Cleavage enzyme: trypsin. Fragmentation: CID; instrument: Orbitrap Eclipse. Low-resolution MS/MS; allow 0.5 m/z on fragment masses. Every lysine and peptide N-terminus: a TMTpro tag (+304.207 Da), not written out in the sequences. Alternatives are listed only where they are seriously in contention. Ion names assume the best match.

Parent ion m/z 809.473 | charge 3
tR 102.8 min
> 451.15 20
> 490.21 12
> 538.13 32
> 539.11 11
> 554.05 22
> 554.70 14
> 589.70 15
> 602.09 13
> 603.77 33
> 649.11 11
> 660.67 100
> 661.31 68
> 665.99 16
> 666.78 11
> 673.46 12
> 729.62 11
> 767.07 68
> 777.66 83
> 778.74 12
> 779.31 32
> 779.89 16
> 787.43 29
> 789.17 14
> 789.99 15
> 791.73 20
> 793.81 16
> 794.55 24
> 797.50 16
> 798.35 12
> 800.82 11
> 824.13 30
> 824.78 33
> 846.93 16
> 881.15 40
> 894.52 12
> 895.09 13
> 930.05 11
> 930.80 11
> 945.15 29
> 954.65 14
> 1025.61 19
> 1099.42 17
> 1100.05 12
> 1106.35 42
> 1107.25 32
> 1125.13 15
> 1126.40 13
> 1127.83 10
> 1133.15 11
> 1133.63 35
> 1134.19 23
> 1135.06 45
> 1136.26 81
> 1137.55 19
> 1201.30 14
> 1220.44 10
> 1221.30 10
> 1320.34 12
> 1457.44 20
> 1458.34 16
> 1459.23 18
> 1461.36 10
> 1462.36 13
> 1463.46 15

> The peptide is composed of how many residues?
Number of residues: 13.

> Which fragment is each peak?
y1 = 451.15 | y2 = 538.13 | y4 = 779.31 | y7 = 1106.35 | y8 = 1220.44 | b3²⁺ = 490.21 | b5²⁺ = 603.77 | b6²⁺ = 661.31 | b8²⁺ = 767.07 | b9²⁺ = 824.78 | b10²⁺ = 881.15 | b11²⁺ = 945.15 | y11-H2O²⁺ = 779.89 | y7²⁺ or b4²⁺ = 554.05 | y2 13C = 539.11 | y7 13C = 1107.25

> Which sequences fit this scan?
KLEQVNPDDLQSK (99%)

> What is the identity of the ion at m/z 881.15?
At m/z 881.15 the ion is b10²⁺, which denotes the first 10 residues (KLEQVNPDDL), charge 2+.